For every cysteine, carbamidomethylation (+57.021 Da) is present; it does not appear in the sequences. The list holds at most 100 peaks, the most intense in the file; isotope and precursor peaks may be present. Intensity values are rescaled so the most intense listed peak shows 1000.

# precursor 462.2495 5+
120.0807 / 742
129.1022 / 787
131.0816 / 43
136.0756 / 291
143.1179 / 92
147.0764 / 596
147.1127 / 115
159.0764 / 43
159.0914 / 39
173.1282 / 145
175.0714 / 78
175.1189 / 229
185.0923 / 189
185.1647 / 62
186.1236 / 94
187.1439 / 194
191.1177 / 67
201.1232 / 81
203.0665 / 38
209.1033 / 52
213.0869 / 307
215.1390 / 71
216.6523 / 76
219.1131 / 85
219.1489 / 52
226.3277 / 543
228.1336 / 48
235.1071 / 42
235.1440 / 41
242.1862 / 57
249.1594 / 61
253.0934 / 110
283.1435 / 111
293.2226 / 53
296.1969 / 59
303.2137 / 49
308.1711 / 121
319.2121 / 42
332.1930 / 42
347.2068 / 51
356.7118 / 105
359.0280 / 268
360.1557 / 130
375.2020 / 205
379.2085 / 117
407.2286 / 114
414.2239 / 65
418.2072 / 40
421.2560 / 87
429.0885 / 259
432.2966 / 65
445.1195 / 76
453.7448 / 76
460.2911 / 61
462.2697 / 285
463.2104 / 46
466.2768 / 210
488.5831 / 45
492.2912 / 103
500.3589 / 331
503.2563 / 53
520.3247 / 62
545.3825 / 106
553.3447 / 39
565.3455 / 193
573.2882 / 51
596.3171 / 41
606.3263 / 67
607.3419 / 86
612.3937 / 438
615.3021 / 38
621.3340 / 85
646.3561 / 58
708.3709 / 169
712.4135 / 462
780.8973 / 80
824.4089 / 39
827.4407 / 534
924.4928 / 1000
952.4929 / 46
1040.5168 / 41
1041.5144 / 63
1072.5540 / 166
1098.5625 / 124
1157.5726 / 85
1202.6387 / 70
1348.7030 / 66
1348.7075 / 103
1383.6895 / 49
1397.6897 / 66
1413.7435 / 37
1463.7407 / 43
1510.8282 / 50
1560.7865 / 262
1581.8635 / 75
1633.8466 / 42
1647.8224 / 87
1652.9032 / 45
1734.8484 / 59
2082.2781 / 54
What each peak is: 147.0764 [y1 +Q]; 332.1930 [y3 +GK]; 503.2563 [y5 +GN]; 827.4407 [y8 +PIN]; 414.2239 [y8²⁺]; 1098.5625 [y10 +N(+0.98)R]; 606.3263 [y11²⁺ +L]; 1348.7075 [y12 +H]; 1463.7407 [y13 +D]; 488.5831 [y13³⁺]; 1560.7865 [y14 +P]; 780.8973 [y14²⁺]; 1647.8224 [y15 +S]; 824.4089 [y15²⁺]; 1734.8484 [y16 +S]; 242.1862 [b2 +IK]; 460.2911 [b4 +AF]; 621.3340 [b17³⁺]; 296.1969 [b3-NH3]; 432.2966 [a4]; 347.2068 [internal-KAF]; 120.0807 [immonium F]
Call: IKAFLSSPDHLN(+0.98)RPINGNGKQ (prob. 50%); else IKAFLSSPDHLNRPIN(+0.98)GNGKQ (prob. 45%)
The site of the modification is ambiguous.
Precursor neutral mass: 2306.211 Da

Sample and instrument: The sample material stems from Rattus norvegicus. Sample conditions: strain: Brown Norway; material: visual cortex; treatment: orchiectomy. Proteins were cut into peptides with trypsin. Measurements were performed with Orbitrap Exploris 480 as the instrument.